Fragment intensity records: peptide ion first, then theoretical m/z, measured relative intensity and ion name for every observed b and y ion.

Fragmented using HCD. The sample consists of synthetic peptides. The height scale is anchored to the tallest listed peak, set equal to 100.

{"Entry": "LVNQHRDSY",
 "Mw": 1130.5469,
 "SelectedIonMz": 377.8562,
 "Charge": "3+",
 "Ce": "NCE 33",
 "peak_mz": [182.081,213.160,269.113,339.154,403.183,460.204,509.739,540.241,677.300,805.359,919.402],
 "h": [27,6,8,14,3,39,29,44,100,43,36],
 "assignment": ["y1","b2","y2","y5 2+","y6 2+","y7 2+","y8 2+","y4","y5","y6","y7"]}

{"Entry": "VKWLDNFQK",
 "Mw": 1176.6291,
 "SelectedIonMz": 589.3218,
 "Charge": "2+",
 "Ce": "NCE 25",
 "peak_mz": [147.113,228.171,275.171,414.250,422.240,475.740,527.334,536.283,539.788,642.361,651.310,764.394,903.472,950.473,1031.531],
 "h": [5,33,2,10,2,2,3,17,32,12,13,23,2,100,4],
 "assignment": ["y1","b2","y2","b3","y3","y7 2+","b4","y4","y8 2+","b5","y5","y6","b7","y7","b8"]}

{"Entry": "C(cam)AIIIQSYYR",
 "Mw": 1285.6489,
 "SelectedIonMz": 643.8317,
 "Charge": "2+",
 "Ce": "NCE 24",
 "peak_mz": [175.119,232.075,338.182,345.159,415.214,458.243,501.246,528.298,571.327,588.278,716.336,829.420,942.504,1055.588,1126.625],
 "h": [6,66,5,100,1,36,2,3,10,21,47,87,96,53,3],
 "assignment": ["y1","b2","y2","b3","y6 2+","b4","y3","y8 2+","b5","y4","y5","y6","y7","y8","y9"]}

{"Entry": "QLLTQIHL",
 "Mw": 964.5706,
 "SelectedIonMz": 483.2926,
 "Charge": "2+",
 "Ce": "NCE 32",
 "peak_mz": [132.102,242.150,269.161,306.179,355.234,362.721,382.245,417.745,456.282,510.303,611.351,724.435,837.519],
 "h": [7,15,100,4,6,4,25,11,5,18,75,47,7],
 "assignment": ["y1","b2","y2","y5 2+","b3","y6 2+","y3","b7 2+","b4","y4","y5","y6","y7"]}

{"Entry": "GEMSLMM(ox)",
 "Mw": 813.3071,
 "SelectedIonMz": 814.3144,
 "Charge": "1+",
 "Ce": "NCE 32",
 "peak_mz": [166.053,187.071,297.094,318.112,405.144,410.178,497.210,518.228,628.250],
 "h": [8,18,100,17,19,24,7,10,5],
 "assignment": ["y1","b2","y2","b3","b4","y3","y4","b5","y5"]}

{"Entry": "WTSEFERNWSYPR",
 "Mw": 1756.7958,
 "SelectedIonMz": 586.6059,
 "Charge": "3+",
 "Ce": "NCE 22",
 "peak_mz": [272.172,288.134,354.677,435.235,489.749,522.267,554.270,627.804,692.326,708.346,735.842,786.365,792.349],
 "h": [2,17,1,4,4,13,6,11,9,1,100,38,1],
 "assignment": ["y2","b2","y5 2+","y3","y7 2+","y4","y8 2+","y9 2+","y10 2+","y5","y11 2+","y12 2+","b12 2+"]}